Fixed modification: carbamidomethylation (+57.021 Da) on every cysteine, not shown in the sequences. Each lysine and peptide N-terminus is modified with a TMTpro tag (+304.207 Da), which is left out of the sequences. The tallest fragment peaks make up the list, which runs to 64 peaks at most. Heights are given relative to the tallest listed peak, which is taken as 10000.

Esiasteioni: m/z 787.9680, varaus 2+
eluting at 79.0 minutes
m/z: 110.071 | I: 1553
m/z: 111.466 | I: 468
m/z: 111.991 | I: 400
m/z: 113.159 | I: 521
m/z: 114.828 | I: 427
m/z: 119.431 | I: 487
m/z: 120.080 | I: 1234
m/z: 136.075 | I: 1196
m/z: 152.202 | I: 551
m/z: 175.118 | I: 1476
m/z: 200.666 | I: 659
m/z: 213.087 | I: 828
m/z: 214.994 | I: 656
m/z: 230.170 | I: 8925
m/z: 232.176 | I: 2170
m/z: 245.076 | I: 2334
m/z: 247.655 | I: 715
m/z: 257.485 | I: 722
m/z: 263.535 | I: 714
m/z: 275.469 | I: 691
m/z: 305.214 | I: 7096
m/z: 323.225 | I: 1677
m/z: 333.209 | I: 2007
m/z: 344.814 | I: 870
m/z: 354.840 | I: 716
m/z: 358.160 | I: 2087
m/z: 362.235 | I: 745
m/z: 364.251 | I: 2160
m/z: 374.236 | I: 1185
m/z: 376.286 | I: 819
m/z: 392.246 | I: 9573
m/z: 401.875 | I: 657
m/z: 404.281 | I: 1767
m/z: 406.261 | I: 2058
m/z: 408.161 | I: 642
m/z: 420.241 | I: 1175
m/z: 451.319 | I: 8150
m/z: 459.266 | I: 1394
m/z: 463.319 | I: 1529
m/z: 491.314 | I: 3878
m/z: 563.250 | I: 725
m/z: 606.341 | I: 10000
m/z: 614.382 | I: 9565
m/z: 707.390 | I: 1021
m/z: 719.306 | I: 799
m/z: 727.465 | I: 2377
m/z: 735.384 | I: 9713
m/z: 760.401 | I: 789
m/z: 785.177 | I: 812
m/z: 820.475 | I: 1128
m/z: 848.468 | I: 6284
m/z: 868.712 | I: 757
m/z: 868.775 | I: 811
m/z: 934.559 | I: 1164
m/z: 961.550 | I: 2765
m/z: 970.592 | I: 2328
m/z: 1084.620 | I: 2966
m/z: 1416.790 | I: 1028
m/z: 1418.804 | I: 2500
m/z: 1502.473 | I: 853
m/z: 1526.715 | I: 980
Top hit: SVN(+0.98)ELIYK
Certainty: confident
Could also be: none found
PTMs: deamidation on N3
Chemical formula: C60[13C]14H121N11[15N]4O21
Mass error: +0.1 ppm
Precursor neutral mass: 1573.921 Da
Matched peaks:
m/z: 110.071 | I: 1553 unknown
m/z: 111.466 | I: 468 unknown
m/z: 111.991 | I: 400 unknown
m/z: 113.159 | I: 521 unknown
m/z: 114.828 | I: 427 unknown
m/z: 119.431 | I: 487 unknown
m/z: 120.080 | I: 1234 unknown
m/z: 136.075 | I: 1196 imm. Y
m/z: 152.202 | I: 551 unknown
m/z: 175.118 | I: 1476 unknown
m/z: 200.666 | I: 659 unknown
m/z: 213.087 | I: 828 unknown
m/z: 214.994 | I: 656 unknown
m/z: 230.170 | I: 8925 unknown
m/z: 232.176 | I: 2170 unknown
m/z: 245.076 | I: 2334 internal-N(+0.98)E
m/z: 247.655 | I: 715 unknown
m/z: 257.485 | I: 722 unknown
m/z: 263.535 | I: 714 unknown
m/z: 275.469 | I: 691 unknown
m/z: 305.214 | I: 7096 tag ion
m/z: 323.225 | I: 1677 unknown
m/z: 333.209 | I: 2007 unknown
m/z: 344.814 | I: 870 unknown
m/z: 354.840 | I: 716 unknown
m/z: 358.160 | I: 2087 internal-N(+0.98)EL
m/z: 362.235 | I: 745 unknown
m/z: 364.251 | I: 2160 a1
m/z: 374.236 | I: 1185 unknown
m/z: 376.286 | I: 819 unknown
m/z: 392.246 | I: 9573 b1
m/z: 401.875 | I: 657 unknown
m/z: 404.281 | I: 1767 unknown
m/z: 406.261 | I: 2058 unknown
m/z: 408.161 | I: 642 unknown
m/z: 420.241 | I: 1175 unknown
m/z: 451.319 | I: 8150 y1
m/z: 459.266 | I: 1394 unknown
m/z: 463.319 | I: 1529 a2
m/z: 491.314 | I: 3878 b2
m/z: 563.250 | I: 725 unknown
m/z: 606.341 | I: 10000 b3
m/z: 614.382 | I: 9565 y2
m/z: 707.390 | I: 1021 a4
m/z: 719.306 | I: 799 unknown
m/z: 727.465 | I: 2377 y3
m/z: 735.384 | I: 9713 b4
m/z: 760.401 | I: 789 unknown
m/z: 785.177 | I: 812 unknown
m/z: 820.475 | I: 1128 a5
m/z: 848.468 | I: 6284 b5
m/z: 868.712 | I: 757 unknown
m/z: 868.775 | I: 811 unknown
m/z: 934.559 | I: 1164 unknown
m/z: 961.550 | I: 2765 b6
m/z: 970.592 | I: 2328 unknown
m/z: 1084.620 | I: 2966 y6
m/z: 1416.790 | I: 1028 unknown
m/z: 1418.804 | I: 2500 unknown
m/z: 1502.473 | I: 853 unknown
m/z: 1526.715 | I: 980 unknown

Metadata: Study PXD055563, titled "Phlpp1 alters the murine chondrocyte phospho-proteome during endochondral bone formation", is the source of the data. The sample was obtained from Mus musculus. Experimental condition: material: chondrocytes; extract: total protein (unenriched); fraction: 02. The enzyme used for digestion was trypsin. Instrument | Orbitrap Fusion Lumos.